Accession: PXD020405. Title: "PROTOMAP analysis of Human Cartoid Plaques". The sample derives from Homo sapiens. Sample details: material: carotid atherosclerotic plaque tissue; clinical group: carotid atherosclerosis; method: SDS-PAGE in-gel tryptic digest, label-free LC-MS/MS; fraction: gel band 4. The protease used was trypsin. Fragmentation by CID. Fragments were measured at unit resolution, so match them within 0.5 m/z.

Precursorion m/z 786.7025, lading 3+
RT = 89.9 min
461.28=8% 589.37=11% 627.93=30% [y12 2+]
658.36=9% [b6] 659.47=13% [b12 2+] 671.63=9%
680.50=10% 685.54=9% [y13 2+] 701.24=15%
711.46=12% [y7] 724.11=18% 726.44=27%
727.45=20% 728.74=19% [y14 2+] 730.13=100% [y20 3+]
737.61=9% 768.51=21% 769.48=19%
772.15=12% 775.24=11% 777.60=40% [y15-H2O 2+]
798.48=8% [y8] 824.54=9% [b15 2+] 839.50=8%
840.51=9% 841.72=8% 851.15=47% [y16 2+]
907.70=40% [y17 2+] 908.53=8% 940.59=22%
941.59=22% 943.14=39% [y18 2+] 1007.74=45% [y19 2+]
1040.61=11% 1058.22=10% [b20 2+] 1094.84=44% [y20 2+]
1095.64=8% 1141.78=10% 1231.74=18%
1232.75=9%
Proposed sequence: GIC[Propionamide]EALEDSDGRQDSPAGELPK
Match confidence: strong
Calculated monoisotopic mass: 2357.0805 Da | Precursor mass error: +2.2 ppm | Cleavages seen: 12 of 21 | Protein: Matrilin-2 (MATN2, O00339)